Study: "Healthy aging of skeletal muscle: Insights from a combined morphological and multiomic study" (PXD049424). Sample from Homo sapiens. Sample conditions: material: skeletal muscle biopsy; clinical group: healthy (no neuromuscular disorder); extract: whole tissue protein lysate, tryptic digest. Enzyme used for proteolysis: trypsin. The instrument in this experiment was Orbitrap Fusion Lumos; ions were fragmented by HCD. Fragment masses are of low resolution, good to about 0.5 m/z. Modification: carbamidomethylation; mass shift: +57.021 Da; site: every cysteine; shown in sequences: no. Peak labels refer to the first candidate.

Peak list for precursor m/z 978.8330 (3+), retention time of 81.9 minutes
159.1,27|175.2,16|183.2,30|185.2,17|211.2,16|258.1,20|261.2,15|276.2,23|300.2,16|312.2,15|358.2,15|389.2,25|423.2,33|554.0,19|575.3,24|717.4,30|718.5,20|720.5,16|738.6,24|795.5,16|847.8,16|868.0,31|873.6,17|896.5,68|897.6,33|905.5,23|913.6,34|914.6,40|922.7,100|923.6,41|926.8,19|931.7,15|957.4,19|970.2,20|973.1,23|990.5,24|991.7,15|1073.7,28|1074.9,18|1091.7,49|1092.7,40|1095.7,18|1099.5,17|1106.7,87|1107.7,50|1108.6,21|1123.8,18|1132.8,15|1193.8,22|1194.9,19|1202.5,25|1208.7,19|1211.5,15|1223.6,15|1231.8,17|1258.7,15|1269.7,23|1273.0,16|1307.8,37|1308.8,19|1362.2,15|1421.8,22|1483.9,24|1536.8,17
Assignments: 276.2 is y2, 389.2 is y3, 575.3 is y4, 738.6 is y5, 795.5 is y6, 896.5 is y7, 1106.7 is y9, 554.0 is y9^2, 1193.8 is y10, 1307.8 is y12, 1421.8 is y13, 1536.8 is y14, 922.7 is y17^2, 717.4 is b7, 990.5 is b9, 1091.7 is b10, 1099.5 is b22^2, 258.1 is y2-H2O, 720.5 is y5-H2O, 913.6 is y17-H2O^2, 1073.7 is b10-H2O, 159.1 is immonium W, 897.6 is y7 M+1, 991.7 is b9 M+1, 1074.9 is b10-H2O M+1, 1092.7 is b10 M+1, 1107.7 is y9 M+1, 1194.9 is y10 M+1, 1308.8 is y12 M+1
Match: TKGSMLVSWTPPLDNGGSPITGYWLEK
P(correct): 99%
Other candidates: -
Calculated monoisotopic mass: 2933.4633 Da; Explained intensity: 56%; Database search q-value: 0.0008; Protein: Titin (TTN, Q8WZ42); Protein positions: 16538-16564; Taxon: Homo sapiens